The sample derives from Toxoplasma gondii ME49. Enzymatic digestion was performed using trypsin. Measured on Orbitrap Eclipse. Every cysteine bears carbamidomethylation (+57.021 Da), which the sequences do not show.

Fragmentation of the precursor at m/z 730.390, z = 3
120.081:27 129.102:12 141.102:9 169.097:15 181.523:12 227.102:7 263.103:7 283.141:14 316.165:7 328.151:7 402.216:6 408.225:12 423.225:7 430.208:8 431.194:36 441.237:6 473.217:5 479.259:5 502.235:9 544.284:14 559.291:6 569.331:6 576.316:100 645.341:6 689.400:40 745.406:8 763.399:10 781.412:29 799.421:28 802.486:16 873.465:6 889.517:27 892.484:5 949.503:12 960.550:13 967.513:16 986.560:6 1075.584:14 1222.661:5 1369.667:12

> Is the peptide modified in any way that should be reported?
No, nothing to report.

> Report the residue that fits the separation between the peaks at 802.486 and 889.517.
With a residue mass of 87.032, serine (S) matches the gap of 87.031.

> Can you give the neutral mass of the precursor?
2188.148 Da, where the mass equals 3 times (m/z − 1.00728).

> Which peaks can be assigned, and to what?
| m/z | ion |
|---|---|
| 120.08 | imm(F) |
| 129.10 | y1-18 |
| 141.10 | internal-PA-28 |
| 169.10 | internal-PA |
| 227.10 | internal-PE |
| 263.10 | internal-FD |
| 283.14 | internal-PAN |
| 316.17 | internal-PAF |
| 328.15 | internal-PET |
| 408.23 | y3 |
| 430.21 | internal-PANF |
| 431.19 | internal-PAFD |
| 441.24 | internal-PETL |
| 479.26 | y4 |
| 502.24 | internal-PAFDA |
| 559.29 | y5-17 |
| 576.32 | y5 |
| 689.40 | y6 |
| 781.41 | b7-18 |
| 799.42 | b7 |
| 802.49 | y7 |
| 889.52 | y8 |
| 949.50 | b9-18 |
| 960.55 | y9 |
| 967.51 | b9 |
| 1075.58 | y10 |
| 1222.66 | y11 |
| 1369.67 | b13-18 |

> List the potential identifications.
ETKPETLPAFDASLLPANFK
Confidence: very strong

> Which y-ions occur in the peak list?
y3, y4, y5, y6, y7, y8, y9, y10 and y11.